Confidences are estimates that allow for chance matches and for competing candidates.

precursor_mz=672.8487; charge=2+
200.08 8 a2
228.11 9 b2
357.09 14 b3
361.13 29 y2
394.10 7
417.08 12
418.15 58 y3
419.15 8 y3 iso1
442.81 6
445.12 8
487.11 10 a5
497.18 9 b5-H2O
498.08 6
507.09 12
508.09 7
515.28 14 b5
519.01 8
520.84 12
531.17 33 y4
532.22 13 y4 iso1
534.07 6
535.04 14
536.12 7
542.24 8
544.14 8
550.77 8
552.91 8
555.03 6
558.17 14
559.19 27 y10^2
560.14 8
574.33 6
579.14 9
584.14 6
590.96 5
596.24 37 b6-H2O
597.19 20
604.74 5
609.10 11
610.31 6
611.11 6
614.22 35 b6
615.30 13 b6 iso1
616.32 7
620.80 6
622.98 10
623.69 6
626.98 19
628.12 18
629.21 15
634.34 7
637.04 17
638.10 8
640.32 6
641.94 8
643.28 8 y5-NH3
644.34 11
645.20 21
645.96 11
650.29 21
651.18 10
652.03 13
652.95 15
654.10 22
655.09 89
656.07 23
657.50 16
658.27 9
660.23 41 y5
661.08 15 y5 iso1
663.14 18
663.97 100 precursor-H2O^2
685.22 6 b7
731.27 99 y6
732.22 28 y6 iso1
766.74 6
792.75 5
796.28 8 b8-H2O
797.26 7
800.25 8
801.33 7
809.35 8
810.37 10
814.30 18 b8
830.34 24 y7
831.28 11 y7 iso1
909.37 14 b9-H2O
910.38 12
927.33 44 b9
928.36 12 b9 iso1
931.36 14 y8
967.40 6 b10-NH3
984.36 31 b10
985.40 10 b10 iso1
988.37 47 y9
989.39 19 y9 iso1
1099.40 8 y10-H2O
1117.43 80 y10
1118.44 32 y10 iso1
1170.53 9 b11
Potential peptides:
1. NIEGTVAEIGWR | 0.99
Modifications: none; Chemical formula: C59H93N17O19; Error: -0.4 ppm; Bond coverage: 10 of 11; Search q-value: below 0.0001; Source protein: Low conductance mechanosensitive channel YnaI (ynaI, P0AEB6)

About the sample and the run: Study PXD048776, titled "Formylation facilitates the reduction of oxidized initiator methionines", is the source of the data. Sample origin: Escherichia coli. Sample conditions: method: C18 nanoLC, Orbitrap Fusion Lumos, positive mode, DDA CID. Digestion: trypsin. Fragmented using CID. Fragment m/z values are accurate only to about 0.5.